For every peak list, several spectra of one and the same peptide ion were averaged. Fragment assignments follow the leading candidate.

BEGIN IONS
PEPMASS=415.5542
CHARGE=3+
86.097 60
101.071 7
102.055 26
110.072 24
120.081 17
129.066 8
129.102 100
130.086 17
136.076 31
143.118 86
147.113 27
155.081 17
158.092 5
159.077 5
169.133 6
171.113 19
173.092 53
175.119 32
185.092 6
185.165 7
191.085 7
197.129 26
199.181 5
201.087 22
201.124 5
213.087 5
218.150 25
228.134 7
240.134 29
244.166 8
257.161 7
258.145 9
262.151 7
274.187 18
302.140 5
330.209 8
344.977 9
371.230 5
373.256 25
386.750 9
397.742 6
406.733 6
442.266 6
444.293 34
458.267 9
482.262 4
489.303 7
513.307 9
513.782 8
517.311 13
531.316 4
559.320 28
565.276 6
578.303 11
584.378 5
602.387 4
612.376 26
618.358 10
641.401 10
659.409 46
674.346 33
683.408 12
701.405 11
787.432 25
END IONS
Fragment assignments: 175.12 [y1] | 274.19 [y2] | 373.26 [y3] | 444.29 [y4] | 559.32 [y5] | 674.35 [y6] | 787.43 [y7] | 458.27 [y8++] | 201.09 [b2] | 158.09 [y1-NH3] | 257.16 [y2-NH3] | 513.78 [y9-H2O++] | 578.30 [y10-H2O++] | 173.09 [a2] | 371.23 [int(EKI)] | 86.10 [imm(L/I)] | 102.06 [imm(E)]
Proposed sequence: AEEKIDN[Deamidated]AVVR (99%)
Modifications: deamidation on N7; Molecular formula: C52H89N15O20; Backbone bonds with an ion: 9 of 10; Order not fixed by the main ion series: A1-E2

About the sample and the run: Derived from Escherichia coli. The data were collected using HCD fragmentation.